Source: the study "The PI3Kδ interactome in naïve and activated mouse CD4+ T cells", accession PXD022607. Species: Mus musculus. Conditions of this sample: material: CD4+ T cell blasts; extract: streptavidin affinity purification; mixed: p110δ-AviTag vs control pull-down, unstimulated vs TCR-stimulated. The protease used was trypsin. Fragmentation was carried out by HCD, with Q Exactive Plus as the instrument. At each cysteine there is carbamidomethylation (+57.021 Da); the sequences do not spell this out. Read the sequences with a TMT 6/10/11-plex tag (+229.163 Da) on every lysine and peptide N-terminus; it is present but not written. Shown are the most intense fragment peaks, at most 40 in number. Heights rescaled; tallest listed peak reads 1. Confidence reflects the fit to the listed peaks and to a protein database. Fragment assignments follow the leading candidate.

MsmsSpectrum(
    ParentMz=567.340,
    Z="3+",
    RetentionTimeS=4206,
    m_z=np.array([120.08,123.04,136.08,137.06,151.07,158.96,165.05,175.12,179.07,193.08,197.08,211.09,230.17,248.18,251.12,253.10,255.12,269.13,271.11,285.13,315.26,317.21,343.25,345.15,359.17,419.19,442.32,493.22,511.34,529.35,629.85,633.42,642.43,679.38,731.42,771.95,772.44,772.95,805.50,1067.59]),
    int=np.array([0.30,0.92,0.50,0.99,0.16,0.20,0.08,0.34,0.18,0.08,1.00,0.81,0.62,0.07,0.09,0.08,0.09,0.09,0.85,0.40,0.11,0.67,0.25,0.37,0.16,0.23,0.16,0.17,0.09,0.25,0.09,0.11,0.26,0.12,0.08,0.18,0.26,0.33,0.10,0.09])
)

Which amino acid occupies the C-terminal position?
R = arginine.

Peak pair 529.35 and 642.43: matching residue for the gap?
The residue mass of leucine or isoleucine (L/I) is 113.08, which matches the gap of 113.08.

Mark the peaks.
- 120.08: imm F
- 136.08: imm Y
- 175.12: y1
- 230.17: intact tag
- 315.26: a1
- 317.21: y3²⁺
- 343.25: b1
- 442.32: b2
- 511.34: b3-H2O
- 529.35: b3
- 629.85: y8²⁺
- 633.42: y3
- 642.43: b4
- 679.38: y9²⁺
- 731.42: y4-NH3
- 805.50: b5
- 1067.59: b7

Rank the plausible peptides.
  LVSLYFDTKR (99%)

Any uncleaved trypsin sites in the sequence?
1, on the C-terminal side of K9.